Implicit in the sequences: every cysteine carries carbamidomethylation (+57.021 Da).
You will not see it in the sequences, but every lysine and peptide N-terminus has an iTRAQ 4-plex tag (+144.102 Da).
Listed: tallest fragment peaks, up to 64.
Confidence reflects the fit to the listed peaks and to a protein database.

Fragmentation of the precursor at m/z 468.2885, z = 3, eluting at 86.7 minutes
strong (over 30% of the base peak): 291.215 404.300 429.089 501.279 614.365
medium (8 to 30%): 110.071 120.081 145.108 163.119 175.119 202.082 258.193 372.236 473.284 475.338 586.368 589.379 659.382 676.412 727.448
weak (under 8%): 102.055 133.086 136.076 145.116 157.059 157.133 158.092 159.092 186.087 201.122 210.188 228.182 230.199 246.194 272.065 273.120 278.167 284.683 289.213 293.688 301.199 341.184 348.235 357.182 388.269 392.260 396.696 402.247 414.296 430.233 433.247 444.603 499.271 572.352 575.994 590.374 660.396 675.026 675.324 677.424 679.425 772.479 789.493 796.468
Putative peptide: INEILSNALK
Confidence in the match: firm
Chemical formula: C57[13C]6H111N15[15N]2O18
Matched intensity: 67%
Taxon: Homo sapiens
Observed mass: 1401.844 Da
Ions assigned:
102.06: imm E
145.11: intact tag
158.09: int(NA-CO)
186.09: int(NA)
201.12: int(LS)
202.08: int(SN)
230.20: a1
258.19: b1
273.12: int(SNA)
291.22: y1
372.24: b2
404.30: y2
473.28: a3
475.34: y3
501.28: b3
572.35: y4-NH3
586.37: a4
589.38: y4
614.37: b4
659.38: y5-NH3
676.41: y5
727.45: b5
789.49: y6
796.47: b6-H2O

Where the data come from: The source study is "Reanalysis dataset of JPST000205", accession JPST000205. The biological source of the sample is Homo sapiens. Cleavage enzyme: trypsin. Measurements were performed with LTQ Orbitrap Velos as the instrument.